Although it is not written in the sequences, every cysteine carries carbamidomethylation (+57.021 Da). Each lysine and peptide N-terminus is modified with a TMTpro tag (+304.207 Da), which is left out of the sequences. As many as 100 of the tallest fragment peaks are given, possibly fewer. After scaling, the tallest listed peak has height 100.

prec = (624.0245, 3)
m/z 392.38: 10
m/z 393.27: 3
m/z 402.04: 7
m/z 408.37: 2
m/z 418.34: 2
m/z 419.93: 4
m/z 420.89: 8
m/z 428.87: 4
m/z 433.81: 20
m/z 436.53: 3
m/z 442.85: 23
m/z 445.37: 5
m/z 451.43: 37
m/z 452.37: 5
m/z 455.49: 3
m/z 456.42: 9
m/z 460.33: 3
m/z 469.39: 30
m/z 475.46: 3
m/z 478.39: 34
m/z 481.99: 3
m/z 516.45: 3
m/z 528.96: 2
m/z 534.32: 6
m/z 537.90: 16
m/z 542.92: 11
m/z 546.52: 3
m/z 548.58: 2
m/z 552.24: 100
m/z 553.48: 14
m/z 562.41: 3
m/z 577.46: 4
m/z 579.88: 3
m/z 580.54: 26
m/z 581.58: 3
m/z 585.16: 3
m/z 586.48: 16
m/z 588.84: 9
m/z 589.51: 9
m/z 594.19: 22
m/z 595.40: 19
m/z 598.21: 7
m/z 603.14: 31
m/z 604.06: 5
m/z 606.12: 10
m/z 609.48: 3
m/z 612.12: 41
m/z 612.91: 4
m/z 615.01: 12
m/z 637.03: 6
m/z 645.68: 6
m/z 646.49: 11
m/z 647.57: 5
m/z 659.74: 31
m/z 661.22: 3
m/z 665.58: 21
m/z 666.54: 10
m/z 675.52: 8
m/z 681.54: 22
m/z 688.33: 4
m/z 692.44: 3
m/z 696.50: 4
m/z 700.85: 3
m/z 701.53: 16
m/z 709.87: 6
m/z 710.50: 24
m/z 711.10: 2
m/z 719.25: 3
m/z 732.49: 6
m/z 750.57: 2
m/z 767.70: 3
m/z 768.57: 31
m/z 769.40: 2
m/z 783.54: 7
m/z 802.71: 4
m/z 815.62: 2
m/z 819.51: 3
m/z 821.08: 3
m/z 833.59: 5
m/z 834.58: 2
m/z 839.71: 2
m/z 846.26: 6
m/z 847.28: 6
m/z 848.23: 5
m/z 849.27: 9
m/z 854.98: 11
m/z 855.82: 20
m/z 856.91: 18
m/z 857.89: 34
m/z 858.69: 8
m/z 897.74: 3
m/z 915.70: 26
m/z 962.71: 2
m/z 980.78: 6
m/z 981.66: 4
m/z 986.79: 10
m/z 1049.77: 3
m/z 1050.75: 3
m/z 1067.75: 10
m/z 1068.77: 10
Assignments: 392.38 -> b4++; 418.34 -> b1+; 442.85 -> b5++; 451.43 -> y1+; 452.37 -> y1+ isotope; 469.39 -> b6-H2O++; 478.39 -> b6++; 542.92 -> b7-H2O++; 552.24 -> b7++; 562.41 -> y2-H2O+; 580.54 -> y2+; 581.58 -> y2+ isotope; 586.48 -> b8-H2O++; 646.49 -> b3+; 647.57 -> b3+ isotope; 681.54 -> y3+; 701.53 -> b10-H2O++; 710.50 -> b10++; 750.57 -> y4-H2O+; 768.57 -> y4+; 769.40 -> y4+ isotope; 783.54 -> b4+; 915.70 -> y5+; 986.79 -> y6+
Peptide candidates:
* ILDHTAFSTEK: 0.99
Mods: only the fixed ones
Error: +1.3 ppm
Share of listed intensity explained: 43%
Bonds covered: 9 of 10
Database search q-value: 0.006
Protein match: Zinc finger protein 639 (ZNF639, Q9UID6)
Position in protein: 93-103
Observed mass: 1869.052 Da
Order not shown by the fragments: L2-D3

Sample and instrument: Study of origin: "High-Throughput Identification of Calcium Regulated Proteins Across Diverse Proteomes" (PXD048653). The sample under study is from Homo sapiens. Experimental condition: strain: HEK293T; material: cell lysate, soluble fraction after heating; treatment: thermal gradient 42-62 °C (PISA). The protease here was trypsin. Setup: Orbitrap Eclipse, CID. Fragment m/z values are accurate only to about 0.5.